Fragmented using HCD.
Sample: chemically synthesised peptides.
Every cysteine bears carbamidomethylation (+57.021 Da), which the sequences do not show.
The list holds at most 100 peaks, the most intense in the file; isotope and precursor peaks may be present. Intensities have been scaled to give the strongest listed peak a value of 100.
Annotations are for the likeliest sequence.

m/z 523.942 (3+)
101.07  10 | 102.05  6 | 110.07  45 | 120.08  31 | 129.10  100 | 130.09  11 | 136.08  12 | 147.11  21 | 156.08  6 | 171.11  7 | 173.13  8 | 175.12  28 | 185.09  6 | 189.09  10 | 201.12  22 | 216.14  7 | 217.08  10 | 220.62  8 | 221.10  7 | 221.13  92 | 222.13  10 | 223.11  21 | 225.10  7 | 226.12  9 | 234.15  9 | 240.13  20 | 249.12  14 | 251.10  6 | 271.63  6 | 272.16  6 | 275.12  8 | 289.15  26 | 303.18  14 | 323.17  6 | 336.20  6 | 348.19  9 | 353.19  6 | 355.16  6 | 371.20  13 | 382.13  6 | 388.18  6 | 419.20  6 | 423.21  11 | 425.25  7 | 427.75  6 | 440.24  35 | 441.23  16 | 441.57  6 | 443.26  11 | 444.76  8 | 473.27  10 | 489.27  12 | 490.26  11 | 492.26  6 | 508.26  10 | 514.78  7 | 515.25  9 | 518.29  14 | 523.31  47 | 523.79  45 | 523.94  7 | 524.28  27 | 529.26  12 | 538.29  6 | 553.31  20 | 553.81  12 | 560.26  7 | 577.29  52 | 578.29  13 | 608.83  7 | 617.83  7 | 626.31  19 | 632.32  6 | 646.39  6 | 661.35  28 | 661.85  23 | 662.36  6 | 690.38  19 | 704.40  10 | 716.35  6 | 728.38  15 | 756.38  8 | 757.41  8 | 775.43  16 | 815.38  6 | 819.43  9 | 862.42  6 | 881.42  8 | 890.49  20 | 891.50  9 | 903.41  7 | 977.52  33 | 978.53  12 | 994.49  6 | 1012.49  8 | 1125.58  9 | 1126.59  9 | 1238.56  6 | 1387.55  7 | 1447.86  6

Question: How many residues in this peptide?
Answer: Length: 13 residues.

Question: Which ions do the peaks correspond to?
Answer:
175.12 y1
303.18 y2
440.24 y3
220.62 y3++
577.29 y4
289.15 y4++
690.38 y5
890.49 y7
977.52 y8
489.27 y8++
553.31 y9++
617.83 y10++
661.35 y11++
441.23 y11+++
490.26 y12+++
249.12 b2
423.21 y3-NH3
560.26 y4-NH3
608.83 y10-H2O++
862.42 b8-H2O
221.13 a2
523.94 parent+++
173.13 internal-SL-CO
189.09 internal-SE-CO
201.12 internal-SL
216.14 internal-KS
217.08 internal-SE
101.07 imm Q
102.05 imm E
110.07 imm H
120.08 imm F
222.13 a2 isotope
441.57 y11+++ isotope
553.81 y9++ isotope
578.29 y4 isotope
661.85 y11++ isotope
891.50 y7 isotope
978.53 y8 isotope

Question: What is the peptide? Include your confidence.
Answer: {"TFSEKSSLIHHQR": 0.99}